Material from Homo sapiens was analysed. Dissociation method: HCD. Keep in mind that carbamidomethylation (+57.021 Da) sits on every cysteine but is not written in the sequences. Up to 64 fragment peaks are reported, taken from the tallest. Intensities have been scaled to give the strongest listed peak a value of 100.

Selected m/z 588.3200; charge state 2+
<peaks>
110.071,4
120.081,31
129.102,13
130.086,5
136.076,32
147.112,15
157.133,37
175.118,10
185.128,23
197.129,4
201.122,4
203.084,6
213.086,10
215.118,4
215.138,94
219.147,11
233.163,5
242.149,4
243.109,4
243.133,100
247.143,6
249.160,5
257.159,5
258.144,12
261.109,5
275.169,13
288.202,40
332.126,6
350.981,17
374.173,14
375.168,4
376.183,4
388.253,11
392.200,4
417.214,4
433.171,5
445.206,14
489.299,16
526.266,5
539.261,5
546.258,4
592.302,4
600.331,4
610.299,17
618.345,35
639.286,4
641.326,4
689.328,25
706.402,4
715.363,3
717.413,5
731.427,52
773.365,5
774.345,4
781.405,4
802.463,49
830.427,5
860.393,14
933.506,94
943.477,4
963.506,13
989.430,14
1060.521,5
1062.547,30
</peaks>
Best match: IEMAIETLQK [99%]
Modified residues: none
Formula: C51H90N12O17S
Explained intensity: 65%
Backbone bonds with an ion: 9 of 9
From protein: Transcription factor RFX3 (RFX3, P48380)
Position in protein: 159-168
Species: Homo sapiens
Precursor neutral mass: 1174.625 Da
Order not shown by the fragments: none
Assigned peaks:
<peaks>
110.071,4 [?]
120.081,31 [?]
129.102,13 [y1-H2O]
130.086,5 [y1-NH3]
136.076,32 [?]
147.112,15 [y1]
157.133,37 [int AI-CO]
175.118,10 [?]
185.128,23 [int AI]
197.129,4 [?]
201.122,4 [?]
203.084,6 [int MA]
213.086,10 [?]
215.118,4 [?]
215.138,94 [a2]
219.147,11 [?]
233.163,5 [?]
242.149,4 [int LQ]
243.109,4 [?]
243.133,100 [b2]
247.143,6 [?]
249.160,5 [?]
257.159,5 [y2-H2O]
258.144,12 [y2-NH3]
261.109,5 [?]
275.169,13 [y2]
288.202,40 [?]
332.126,6 [int EMA]
350.981,17 [?]
374.173,14 [b3]
375.168,4 [?]
376.183,4 [?]
388.253,11 [y3]
392.200,4 [?]
417.214,4 [a4]
433.171,5 [?]
445.206,14 [b4]
489.299,16 [y4]
526.266,5 [?]
539.261,5 [?]
546.258,4 [?]
592.302,4 [?]
600.331,4 [y5-H2O]
610.299,17 [?]
618.345,35 [y5]
639.286,4 [?]
641.326,4 [?]
689.328,25 [?]
706.402,4 [?]
715.363,3 [?]
717.413,5 [?]
731.427,52 [y6]
773.365,5 [?]
774.345,4 [?]
781.405,4 [?]
802.463,49 [y7]
830.427,5 [?]
860.393,14 [?]
933.506,94 [y8]
943.477,4 [?]
963.506,13 [?]
989.430,14 [?]
1060.521,5 [?]
1062.547,30 [y9]
</peaks>